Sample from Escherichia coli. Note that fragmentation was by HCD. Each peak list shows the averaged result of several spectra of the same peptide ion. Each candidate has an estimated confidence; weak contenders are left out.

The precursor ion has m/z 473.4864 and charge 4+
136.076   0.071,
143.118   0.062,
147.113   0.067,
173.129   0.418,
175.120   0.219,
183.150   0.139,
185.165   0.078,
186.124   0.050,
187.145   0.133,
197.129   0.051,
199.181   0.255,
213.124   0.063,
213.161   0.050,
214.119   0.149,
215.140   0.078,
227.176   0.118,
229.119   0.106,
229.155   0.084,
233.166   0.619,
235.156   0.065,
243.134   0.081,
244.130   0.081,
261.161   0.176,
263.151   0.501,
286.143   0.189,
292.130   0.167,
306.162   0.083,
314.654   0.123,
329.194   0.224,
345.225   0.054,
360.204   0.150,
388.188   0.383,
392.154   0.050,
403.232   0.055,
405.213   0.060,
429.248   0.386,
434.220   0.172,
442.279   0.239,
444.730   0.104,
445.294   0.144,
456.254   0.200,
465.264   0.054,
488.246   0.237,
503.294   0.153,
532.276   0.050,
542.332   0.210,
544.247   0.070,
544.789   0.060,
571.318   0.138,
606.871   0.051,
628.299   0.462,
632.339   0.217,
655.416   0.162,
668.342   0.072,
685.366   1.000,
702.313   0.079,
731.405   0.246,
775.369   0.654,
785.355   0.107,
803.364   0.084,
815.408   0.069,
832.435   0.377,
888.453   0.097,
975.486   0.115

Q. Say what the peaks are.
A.
| m/z | ion |
|---|---|
| 775.37 | y6+ |
| 628.30 | y5+ |
| 388.19 | y6++ |
| 488.25 | y8++ |
| 175.12 | y1+ |
| 286.14 | y4++ |
| 434.22 | y3+ |
| 314.65 | y5++ |
| 975.49 | y8+ |
| 785.36 | b8-H2O+ |
| 444.73 | y7++ |
| 888.45 | y7+ |
| 803.36 | b8+ |
| 306.16 | y2+ |
| 702.31 | b7+ |
| 544.25 | b5+ |
| 544.79 | y9++ |
| 405.21 | internal-SIFG |

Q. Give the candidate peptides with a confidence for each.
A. NDRTGTGTLSIFGHQMR
Confidence in the match: high

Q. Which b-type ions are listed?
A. b5, b7 and b8.

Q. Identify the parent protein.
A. Thymidylate synthase (thyA, P0A884), residues 19 to 35.

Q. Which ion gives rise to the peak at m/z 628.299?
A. m/z 628.299, ion y5+, the last 5 residues (GHQMR), charge 1+.

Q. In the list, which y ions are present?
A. y1, y2, y3, y4, y5, y6, y7, y8 and y9.